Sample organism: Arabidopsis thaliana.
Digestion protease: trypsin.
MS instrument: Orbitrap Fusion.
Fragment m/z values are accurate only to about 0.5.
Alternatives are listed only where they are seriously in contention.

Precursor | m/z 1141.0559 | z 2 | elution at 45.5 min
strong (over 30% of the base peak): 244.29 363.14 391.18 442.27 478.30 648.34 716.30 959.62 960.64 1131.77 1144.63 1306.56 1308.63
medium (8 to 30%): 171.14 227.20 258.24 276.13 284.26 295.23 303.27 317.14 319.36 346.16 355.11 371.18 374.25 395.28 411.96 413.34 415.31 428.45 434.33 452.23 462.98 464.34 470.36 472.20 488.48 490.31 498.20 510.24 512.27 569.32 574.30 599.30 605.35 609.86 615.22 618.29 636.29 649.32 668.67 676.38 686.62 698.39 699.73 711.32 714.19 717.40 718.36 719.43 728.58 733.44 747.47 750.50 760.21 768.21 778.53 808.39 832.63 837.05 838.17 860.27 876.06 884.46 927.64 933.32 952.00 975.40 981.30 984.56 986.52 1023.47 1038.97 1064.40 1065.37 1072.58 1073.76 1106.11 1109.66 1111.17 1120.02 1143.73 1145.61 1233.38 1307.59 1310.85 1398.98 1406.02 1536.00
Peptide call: GLDC(+57.02)SDVEVYAIPEGSVVFPK
Probability correct: 99%
Lower-ranked matches: none
Mods: carbamidomethylation on C4; Share of listed intensity explained: 24%; Backbone bonds with an ion: 12 of 20
Ion assignments: y9+ = 959.62; y2+ = 244.29; y12+ = 1306.56; b6+ = 648.34; parent-H2O++ = 1131.77; y3+ = 391.18; y10+ = 1072.58; y4+ = 490.31; b7+ = 747.47; y7+ = 733.44; y11+ = 1143.73; b2+ = 171.14; y12+ M+1 = 1307.59; y14++ = 768.21; a3+ = 258.24; b6+ M+1 = 649.32; y4-H2O+ = 472.20; y6+ = 676.38; y10+ M+1 = 1073.76; b9+ = 975.40